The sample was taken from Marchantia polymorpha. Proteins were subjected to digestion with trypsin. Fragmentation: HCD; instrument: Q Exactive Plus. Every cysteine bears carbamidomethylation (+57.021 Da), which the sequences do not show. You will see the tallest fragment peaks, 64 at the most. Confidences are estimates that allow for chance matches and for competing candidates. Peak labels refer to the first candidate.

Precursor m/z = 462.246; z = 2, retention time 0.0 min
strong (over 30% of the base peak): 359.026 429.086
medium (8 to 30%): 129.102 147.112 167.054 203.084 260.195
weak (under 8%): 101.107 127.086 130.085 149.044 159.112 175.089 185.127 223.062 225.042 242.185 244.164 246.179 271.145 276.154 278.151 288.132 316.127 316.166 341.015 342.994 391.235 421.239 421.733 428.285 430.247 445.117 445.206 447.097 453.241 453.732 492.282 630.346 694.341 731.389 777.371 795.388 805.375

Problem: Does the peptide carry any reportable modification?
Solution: Yes, it has oxidation on M6.

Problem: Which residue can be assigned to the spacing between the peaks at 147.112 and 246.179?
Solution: That is a gap of 99.067, so it matches valine (V) (residue mass 99.068).

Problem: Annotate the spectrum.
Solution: 129.102 is y1-18, 147.112 is y1, 795.388 is y7, 130.085 is y1-17, 731.389 is y7-64, 694.341 is y6, 453.732 is prec-17(2+), 430.247 is prec-64(2+), 453.241 is prec-18(2+), 630.346 is y6-64, 777.371 is b7, 101.107 is a1, 492.282 is y4, 246.179 is y2, 428.285 is y4-64

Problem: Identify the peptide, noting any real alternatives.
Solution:
- KTSDVM(ox)VK: high

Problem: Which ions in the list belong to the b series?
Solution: b7.

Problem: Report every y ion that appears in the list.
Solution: y1, y2, y4, y6 and y7.